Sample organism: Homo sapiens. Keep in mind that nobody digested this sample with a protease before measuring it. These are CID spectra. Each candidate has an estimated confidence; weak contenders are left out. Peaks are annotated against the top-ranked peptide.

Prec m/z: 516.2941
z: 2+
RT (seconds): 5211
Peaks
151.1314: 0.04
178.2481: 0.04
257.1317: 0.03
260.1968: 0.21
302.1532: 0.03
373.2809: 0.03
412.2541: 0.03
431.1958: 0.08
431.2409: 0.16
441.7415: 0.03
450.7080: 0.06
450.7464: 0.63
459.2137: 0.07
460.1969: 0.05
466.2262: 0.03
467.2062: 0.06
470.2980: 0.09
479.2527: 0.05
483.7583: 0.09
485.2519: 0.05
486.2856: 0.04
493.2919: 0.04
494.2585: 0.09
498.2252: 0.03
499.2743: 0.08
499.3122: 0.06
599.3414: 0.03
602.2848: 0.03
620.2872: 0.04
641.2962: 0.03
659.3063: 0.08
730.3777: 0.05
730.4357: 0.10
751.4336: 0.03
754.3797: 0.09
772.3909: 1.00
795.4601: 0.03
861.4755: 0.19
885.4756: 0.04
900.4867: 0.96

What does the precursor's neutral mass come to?
1030.574 Da, from (m/z − 1.00728) × 2.

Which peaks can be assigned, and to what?
260.1968 = y2, 373.2809 = y3, 730.4357 = y6, 861.4755 = y7, 431.2409 = y7²⁺, 302.1532 = b3, 431.1958 = b4, 659.3063 = b6, 772.3909 = b7, 900.4867 = b8, 450.7464 = b8²⁺, 641.2962 = b6-H2O, 754.3797 = b7-H2O, 441.7415 = b8-H2O²⁺, 470.2980 = int DLLK

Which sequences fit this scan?
#1 GLMEDLLKL (confident)

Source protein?
Protein ELYS (AHCTF1, Q8WYP5), residues 920 to 928.

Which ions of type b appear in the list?
b3, b4, b6, b7 and b8.

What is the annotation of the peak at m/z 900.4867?
Peak m/z 900.4867 -> b8: the first 8 residues (GLMEDLLK), charge 1+.